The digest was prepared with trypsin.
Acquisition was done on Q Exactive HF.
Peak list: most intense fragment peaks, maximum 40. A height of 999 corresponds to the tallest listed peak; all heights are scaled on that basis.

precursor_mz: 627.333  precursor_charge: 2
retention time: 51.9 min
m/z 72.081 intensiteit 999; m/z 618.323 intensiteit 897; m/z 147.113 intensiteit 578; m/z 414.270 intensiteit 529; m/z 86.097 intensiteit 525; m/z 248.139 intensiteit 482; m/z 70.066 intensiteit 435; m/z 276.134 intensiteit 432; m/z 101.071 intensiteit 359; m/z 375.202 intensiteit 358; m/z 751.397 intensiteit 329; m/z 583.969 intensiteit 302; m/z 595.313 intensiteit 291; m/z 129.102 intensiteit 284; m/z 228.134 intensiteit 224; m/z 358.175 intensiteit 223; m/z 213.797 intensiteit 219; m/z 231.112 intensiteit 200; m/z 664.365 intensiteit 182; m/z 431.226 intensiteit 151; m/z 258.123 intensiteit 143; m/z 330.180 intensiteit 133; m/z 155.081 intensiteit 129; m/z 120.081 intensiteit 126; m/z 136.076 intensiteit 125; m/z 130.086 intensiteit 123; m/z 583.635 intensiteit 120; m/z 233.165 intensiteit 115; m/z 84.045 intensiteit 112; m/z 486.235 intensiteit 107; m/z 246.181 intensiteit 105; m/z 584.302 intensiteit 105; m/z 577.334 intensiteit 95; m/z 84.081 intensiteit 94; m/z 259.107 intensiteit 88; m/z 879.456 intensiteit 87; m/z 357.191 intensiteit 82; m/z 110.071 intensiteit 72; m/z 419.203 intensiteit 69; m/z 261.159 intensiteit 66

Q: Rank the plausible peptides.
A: QFVQSSYPAVK, 99%

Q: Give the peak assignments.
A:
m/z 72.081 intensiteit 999 Imm-V; m/z 618.323 intensiteit 897 precursor-H2O^2; m/z 147.113 intensiteit 578 y1; m/z 414.270 intensiteit 529 y4; m/z 86.097 intensiteit 525 ?; m/z 248.139 intensiteit 482 a2; m/z 70.066 intensiteit 435 Imm-P; m/z 276.134 intensiteit 432 b2; m/z 101.071 intensiteit 359 a1; m/z 375.202 intensiteit 358 b3; m/z 751.397 intensiteit 329 y7; m/z 583.969 intensiteit 302 ?; m/z 595.313 intensiteit 291 ?; m/z 129.102 intensiteit 284 y1-H2O; m/z 228.134 intensiteit 224 internal-VQ; m/z 358.175 intensiteit 223 b3-NH3; m/z 213.797 intensiteit 219 ?; m/z 231.112 intensiteit 200 ?; m/z 664.365 intensiteit 182 y6; m/z 431.226 intensiteit 151 y8-H2O^2; m/z 258.123 intensiteit 143 b2-H2O; m/z 330.180 intensiteit 133 ?; m/z 155.081 intensiteit 129 ?; m/z 120.081 intensiteit 126 Imm-F; m/z 136.076 intensiteit 125 Imm-Y; m/z 130.086 intensiteit 123 y1-NH3; m/z 583.635 intensiteit 120 ?; m/z 233.165 intensiteit 115 ?; m/z 84.045 intensiteit 112 Imm-Q-NH3; m/z 486.235 intensiteit 107 b4-NH3; m/z 246.181 intensiteit 105 y2; m/z 584.302 intensiteit 105 ?; m/z 577.334 intensiteit 95 y5; m/z 84.081 intensiteit 94 Imm-K-NH3; m/z 259.107 intensiteit 88 b2-NH3; m/z 879.456 intensiteit 87 y8; m/z 357.191 intensiteit 82 b3-H2O; m/z 110.071 intensiteit 72 ?; m/z 419.203 intensiteit 69 ?; m/z 261.159 intensiteit 66 ?

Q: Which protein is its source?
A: NADH dehydrogenase (Ubiquinone) 1 alpha subcomplex 2 (CNAG_05434, J9VWL5), residues 31 to 41.